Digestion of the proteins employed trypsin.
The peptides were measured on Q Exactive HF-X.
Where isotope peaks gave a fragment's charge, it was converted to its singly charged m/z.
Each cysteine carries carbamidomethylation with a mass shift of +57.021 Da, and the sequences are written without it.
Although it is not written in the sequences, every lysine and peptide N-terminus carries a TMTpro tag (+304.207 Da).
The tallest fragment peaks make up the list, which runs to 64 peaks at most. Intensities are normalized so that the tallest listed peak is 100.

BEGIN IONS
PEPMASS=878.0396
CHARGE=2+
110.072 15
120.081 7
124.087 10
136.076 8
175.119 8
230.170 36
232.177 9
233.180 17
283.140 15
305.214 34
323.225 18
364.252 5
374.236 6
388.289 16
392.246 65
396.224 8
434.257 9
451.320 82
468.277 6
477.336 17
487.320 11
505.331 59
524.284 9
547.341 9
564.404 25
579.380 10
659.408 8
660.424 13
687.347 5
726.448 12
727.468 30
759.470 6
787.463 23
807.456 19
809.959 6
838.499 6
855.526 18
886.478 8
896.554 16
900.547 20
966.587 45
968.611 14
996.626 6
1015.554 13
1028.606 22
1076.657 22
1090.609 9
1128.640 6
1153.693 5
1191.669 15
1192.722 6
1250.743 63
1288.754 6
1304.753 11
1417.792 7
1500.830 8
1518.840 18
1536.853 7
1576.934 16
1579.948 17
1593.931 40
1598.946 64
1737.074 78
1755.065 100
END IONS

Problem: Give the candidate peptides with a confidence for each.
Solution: SLPGQLQYLK (secure)

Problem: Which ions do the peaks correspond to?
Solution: {"Imm-Y": 136.076, "internal-PGQ": 283.140, "tag ion": 305.214, "a1": 364.252, "b1": 392.246, "internal-LPGQ": 396.224, "y1": 451.320, "a2": 477.336, "b2-H2O": 487.320, "b2": 505.331, "internal-PGQLQ": 524.284, "y2": 564.404, "b4": 659.408, "internal-PGQLQY": 687.347, "y3": 727.468, "a5": 759.470, "b5": 787.463, "y4-NH3": 838.499, "y4": 855.526, "b6": 900.547, "y5": 968.611, "b7": 1028.606, "y7": 1153.693, "b8": 1191.669, "y8": 1250.743, "b9": 1304.753, "precursor": 1755.065}

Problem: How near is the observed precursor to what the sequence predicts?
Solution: The calculated m/z comes out at 878.0367, for an error of +3.4 ppm.

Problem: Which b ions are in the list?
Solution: b1, b2, b4, b5, b6, b7, b8 and b9.

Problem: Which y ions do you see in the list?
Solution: y1, y2, y3, y4, y5, y7 and y8.